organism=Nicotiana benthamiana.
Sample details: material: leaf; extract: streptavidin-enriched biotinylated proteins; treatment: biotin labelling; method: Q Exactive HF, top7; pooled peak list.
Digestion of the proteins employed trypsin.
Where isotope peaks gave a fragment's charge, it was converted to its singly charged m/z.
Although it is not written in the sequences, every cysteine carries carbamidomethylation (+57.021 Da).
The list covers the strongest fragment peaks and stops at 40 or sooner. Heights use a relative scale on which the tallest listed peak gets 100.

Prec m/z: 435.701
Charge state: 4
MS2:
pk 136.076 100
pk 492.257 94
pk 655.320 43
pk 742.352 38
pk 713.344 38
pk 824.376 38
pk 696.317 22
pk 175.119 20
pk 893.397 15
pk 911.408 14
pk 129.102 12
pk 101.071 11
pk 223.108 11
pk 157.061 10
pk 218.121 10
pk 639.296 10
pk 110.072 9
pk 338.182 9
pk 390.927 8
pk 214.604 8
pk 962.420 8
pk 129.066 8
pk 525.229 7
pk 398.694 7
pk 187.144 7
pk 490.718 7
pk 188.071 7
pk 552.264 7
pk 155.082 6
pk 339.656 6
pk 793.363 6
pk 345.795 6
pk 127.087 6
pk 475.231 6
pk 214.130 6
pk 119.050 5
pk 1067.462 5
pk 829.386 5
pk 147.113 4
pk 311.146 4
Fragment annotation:
175.119 y1
338.182 y2
218.121 y3²⁺
492.257 y4
655.320 y5
742.352 y6
829.386 y7
214.130 b2
552.264 b6
639.296 b7
696.317 b8
824.376 b9
911.408 b10
475.231 y4-NH3
311.146 b7-H2O²⁺
339.656 b8-H2O²⁺
893.397 b10-H2O
490.718 b11-H2O²⁺
1067.462 b12-H2O
127.087 int GP-CO
155.082 int GP
101.071 immonium Q
110.072 immonium H
136.076 immonium Y
Best match: GRHGSGSGQSSSYGPYR
Certainty: 99%
Other contenders: none in contention
Modified residues: none | Share of listed intensity explained: 76% | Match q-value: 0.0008 | Source protein: Hornerin (HRNR, Q86YZ3) | Residues: 1012-1028 | Precursor neutral mass: 1738.775 Da | Order not fixed by the main ion series: G1-R2, H3-G6